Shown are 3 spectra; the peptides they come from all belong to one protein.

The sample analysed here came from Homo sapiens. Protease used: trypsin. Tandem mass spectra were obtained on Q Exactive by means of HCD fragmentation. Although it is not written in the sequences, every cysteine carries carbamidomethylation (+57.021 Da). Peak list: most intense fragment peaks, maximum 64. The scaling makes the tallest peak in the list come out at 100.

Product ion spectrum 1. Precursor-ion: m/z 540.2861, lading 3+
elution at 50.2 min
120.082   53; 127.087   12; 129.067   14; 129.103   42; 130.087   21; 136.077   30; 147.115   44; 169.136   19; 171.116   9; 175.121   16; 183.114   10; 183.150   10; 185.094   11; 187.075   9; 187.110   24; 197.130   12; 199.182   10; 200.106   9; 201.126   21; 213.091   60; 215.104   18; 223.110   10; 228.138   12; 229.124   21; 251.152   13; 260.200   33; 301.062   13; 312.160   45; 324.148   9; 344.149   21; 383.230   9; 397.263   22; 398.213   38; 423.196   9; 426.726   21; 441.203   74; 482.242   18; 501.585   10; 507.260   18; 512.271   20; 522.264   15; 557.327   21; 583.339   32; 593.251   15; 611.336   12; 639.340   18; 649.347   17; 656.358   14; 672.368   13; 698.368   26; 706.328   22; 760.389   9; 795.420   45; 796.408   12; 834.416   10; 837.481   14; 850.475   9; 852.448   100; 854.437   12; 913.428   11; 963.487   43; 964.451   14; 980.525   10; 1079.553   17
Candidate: VPDVEVQGPDWHLK 0.99
Peak labels:
y7 852.45
PDVE internal 441.20
PD internal 213.09
y6 795.42
b3 312.16
y1 147.12
y8-NH3 963.49
y1-H2O 129.10
y6(2+) 398.21
y2 260.20
y4 583.34
y5 698.37
DV-CO internal 187.11
y3 397.26
y1-NH3 130.09
DVE internal 344.15
y7(2+) 426.73
a2 169.14
y8-NH3(2+) 482.24
y13(3+) 507.26
b6 639.34
DV internal 215.10
y9 1079.55
b5-H2O 522.26
HL internal 251.15
b2 197.13
VQ internal 228.14
PD-CO internal 185.09
y13(2+) 760.39
WH internal 324.15

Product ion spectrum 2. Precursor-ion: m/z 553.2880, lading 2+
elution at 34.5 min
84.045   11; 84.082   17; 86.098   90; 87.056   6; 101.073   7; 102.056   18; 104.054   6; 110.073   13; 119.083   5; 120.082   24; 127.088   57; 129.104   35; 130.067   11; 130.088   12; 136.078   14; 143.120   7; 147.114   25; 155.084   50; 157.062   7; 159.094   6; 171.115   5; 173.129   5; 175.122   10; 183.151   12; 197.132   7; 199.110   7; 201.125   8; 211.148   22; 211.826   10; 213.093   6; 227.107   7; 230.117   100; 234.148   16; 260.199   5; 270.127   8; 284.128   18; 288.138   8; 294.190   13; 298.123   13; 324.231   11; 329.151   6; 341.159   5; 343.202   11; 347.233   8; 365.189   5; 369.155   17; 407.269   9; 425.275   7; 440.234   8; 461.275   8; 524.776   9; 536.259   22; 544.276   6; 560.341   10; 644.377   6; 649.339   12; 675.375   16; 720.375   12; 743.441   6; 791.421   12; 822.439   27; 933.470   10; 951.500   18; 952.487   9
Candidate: GPEFDVNLSK 0.99
Peak labels:
imm. L/I 86.10
a2 127.09
b2 155.08
y1-H2O 129.10
y7 822.44
y1 147.11
imm. F 120.08
b3 284.13
imm. E 102.06
y8 951.50
imm. K-NH3 84.08
y6 675.38
y2 234.15
y1-NH3 130.09
imm. E-H2O 84.05
y8-H2O 933.47
y5 560.34
y9(2+) 524.78
y3 347.23
y4 461.28
DVN internal 329.15
precursor-H2O(2+) 544.28
imm. N 87.06

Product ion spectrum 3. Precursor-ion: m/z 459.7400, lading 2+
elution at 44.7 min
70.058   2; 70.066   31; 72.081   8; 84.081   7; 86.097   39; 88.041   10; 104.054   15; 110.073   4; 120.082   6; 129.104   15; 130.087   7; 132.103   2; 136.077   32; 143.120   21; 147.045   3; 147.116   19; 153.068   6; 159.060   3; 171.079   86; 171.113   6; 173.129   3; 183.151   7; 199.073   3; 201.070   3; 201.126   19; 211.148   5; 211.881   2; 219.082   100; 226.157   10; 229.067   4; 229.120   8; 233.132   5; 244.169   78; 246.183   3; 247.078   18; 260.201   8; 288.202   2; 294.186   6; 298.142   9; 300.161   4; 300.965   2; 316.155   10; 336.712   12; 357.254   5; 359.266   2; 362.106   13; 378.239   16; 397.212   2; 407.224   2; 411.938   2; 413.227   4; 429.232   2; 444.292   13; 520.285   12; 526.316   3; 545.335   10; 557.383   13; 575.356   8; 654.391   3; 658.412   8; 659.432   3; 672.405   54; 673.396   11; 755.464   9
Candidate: DMDISLPK 0.99
Peak labels:
a2 219.08
y2 244.17
y6 672.41
imm. L/I 86.10
imm. P 70.07
IS internal 201.13
y1 147.12
b2 247.08
y1-H2O 129.10
imm. M 104.05
b3 362.11
y4 444.29
DIS internal 316.16
a1 88.04
y2-H2O 226.16
DIS-H2O internal 298.14
DI internal 229.12
imm. K-NH3 84.08
y1-NH3 130.09
LP-CO internal 183.15
y3 357.25
LP internal 211.15
b2-H2O 229.07
IS-CO internal 173.13
y6-H2O 654.39

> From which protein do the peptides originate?
Neuroblast differentiation-associated protein AHNAK (AHNAK, Q09666).